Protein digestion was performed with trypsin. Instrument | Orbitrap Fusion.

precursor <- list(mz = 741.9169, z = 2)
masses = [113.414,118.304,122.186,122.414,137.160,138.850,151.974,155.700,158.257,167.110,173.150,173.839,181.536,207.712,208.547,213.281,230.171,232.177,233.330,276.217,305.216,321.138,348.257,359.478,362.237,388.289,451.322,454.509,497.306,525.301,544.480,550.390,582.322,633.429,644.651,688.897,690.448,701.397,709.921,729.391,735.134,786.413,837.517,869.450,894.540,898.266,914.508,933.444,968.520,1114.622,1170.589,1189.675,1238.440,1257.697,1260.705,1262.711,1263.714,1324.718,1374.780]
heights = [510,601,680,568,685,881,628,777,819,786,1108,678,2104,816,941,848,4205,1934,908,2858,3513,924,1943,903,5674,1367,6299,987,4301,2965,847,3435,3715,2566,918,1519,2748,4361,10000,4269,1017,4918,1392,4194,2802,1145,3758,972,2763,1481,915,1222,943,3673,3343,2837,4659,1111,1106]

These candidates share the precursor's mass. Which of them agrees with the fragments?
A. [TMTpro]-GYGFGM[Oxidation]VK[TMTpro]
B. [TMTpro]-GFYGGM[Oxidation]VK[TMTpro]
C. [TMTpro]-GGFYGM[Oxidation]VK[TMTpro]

Option A. Matching b and y ions: 8 for A, 6 for B and 6 for C.

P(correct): 0.99
Fragment assignments: 451.322 y(1); 550.390 y(2); 362.237 b(1); 525.301 b(2); 582.322 b(3); 729.391 b(4); 786.413 b(5); 933.444 b(6); 633.429 y(3)-CH4SO; 690.448 y(4)-CH4SO; 837.517 y(5)-CH4SO; 894.540 y(6)-CH4SO; 869.450 b(6)-CH4SO; 968.520 b(7)-CH4SO; 497.306 a(2); 701.397 a(4); 709.921 precursor-CH4SO^2+; 305.216 whole tag